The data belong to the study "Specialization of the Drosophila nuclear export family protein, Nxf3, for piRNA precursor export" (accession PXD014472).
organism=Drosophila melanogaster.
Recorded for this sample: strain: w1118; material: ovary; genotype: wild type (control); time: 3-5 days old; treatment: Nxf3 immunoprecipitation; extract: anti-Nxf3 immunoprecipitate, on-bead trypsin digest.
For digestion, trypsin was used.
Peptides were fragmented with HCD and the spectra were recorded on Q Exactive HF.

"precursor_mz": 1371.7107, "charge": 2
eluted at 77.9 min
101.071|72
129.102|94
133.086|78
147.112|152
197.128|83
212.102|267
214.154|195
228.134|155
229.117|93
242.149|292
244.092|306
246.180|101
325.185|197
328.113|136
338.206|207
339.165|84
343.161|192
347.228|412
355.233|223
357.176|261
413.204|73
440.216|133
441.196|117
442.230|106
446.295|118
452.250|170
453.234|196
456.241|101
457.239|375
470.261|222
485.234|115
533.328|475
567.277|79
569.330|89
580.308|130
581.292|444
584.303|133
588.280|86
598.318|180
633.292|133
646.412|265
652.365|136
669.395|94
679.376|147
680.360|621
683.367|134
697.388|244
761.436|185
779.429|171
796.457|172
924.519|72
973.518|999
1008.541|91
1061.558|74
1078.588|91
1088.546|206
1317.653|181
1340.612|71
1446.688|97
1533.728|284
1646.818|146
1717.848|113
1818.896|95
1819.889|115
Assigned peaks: y1 (147.112); y2 (246.180); y3 (347.228); y4 (446.295); y5 (533.328); y6 (646.412); y7 (761.436); y9 (973.518); y10 (1088.546); y12 (1317.653); y13 (1446.688); y14 (1533.728); y15 (1646.818); y16 (1717.848); y17 (1818.896); b2 (242.149); b3 (355.233); b4 (470.261); b5 (598.318); b6 (697.388); b7 (796.457); b8 (924.519); y1-H2O (129.102); b3-NH3 (338.206); b4-H2O (452.250); b4-NH3 (453.234); b5-H2O (580.308); b5-NH3 (581.292); b6-H2O (679.376); b6-NH3 (680.360); b7-NH3 (779.429); b9-NH3 (1008.541); b10-H2O (1078.588); a1 (101.071); a2 (214.154); a6 (669.395); internal QV (228.134); internal ID (229.117); internal DQ (244.092); internal DPD (328.113); internal DQV (343.161); internal IDQ (357.176); internal PDDI (441.196); internal DQVV (442.230); internal IDQV (456.241); y17 isotope (1819.889)
Candidate: QLIDQVVQTALSETQDPDDISVTVK (confident)
PTMs: none | Theoretical neutral mass: 2741.3971 Da | Mass error: +3.6 ppm | Share of listed intensity explained: 80% | Protein: Clathrin heavy chain (Chc, P29742) | Residues: 970-994 | Species: Drosophila melanogaster | Precursor neutral mass: 2741.407 Da